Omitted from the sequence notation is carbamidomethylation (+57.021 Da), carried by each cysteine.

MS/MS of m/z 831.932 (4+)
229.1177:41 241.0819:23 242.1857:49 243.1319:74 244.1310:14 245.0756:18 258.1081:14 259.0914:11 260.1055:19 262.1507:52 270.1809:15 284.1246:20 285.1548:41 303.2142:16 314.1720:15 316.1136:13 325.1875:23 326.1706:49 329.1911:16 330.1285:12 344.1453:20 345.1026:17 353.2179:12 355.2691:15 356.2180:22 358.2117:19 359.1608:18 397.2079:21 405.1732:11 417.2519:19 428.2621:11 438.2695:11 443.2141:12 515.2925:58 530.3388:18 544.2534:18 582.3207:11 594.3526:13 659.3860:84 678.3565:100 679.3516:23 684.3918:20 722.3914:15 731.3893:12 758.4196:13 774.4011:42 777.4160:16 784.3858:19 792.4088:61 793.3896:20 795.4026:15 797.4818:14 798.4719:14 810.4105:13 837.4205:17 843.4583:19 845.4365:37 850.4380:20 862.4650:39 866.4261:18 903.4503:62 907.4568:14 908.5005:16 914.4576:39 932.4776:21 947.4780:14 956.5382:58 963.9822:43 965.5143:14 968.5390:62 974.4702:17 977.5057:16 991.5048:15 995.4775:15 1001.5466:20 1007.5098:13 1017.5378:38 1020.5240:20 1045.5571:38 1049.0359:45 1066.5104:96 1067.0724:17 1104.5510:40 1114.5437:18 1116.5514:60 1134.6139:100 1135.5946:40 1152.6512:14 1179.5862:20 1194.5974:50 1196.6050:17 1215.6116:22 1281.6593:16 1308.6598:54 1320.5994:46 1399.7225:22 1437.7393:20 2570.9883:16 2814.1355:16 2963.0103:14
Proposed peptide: LKLEAELGNMQGLVEDFKNKYEDEINKR selected as M+1
Match probability: 0.90
Lower-ranked matches: none in contention
PTMs: none
Molecular formula: C145H235N39O48S
Calculated monoisotopic mass: 3322.6867 Da
Intensity explained: 35%
Source protein: Keratin, type II cytoskeletal 8 (KRT8, P05787)
Taxon: Homo sapiens
Peaks accounted for: 242.1857 = b2, 270.1809 = internal GLV, 285.1548 = internal LGN, 303.2142 = y2, 314.1720 = internal LEA, 330.1285 = internal EAE, 344.1453 = internal VED, 355.2691 = b3, 417.2519 = y3, 443.2141 = internal LEAE, 530.3388 = y4, 659.3860 = y5, 684.3918 = b6, 774.4011 = y6, 792.4088 = y12^2, 797.4818 = b7, 903.4503 = y7, 914.4576 = y14^2, 947.4780 = y24^3, 963.9822 = y15^2, 968.5390 = b9, 1020.5240 = y16^2, 1049.0359 = y17^2, 1066.5104 = y8, 1104.5510 = y18-NH3^2, 1194.5974 = y9, 1308.6598 = y10

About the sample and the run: Species of origin: Homo sapiens. Conditions of this sample: material: colon mucosa biopsy; clinical group: rheumatoid arthritis, gastrointestinal healthy; method: label-free LC-MS/MS, Q Exactive Plus, positive DDA. Digestion: trypsin. Fragmentation: HCD.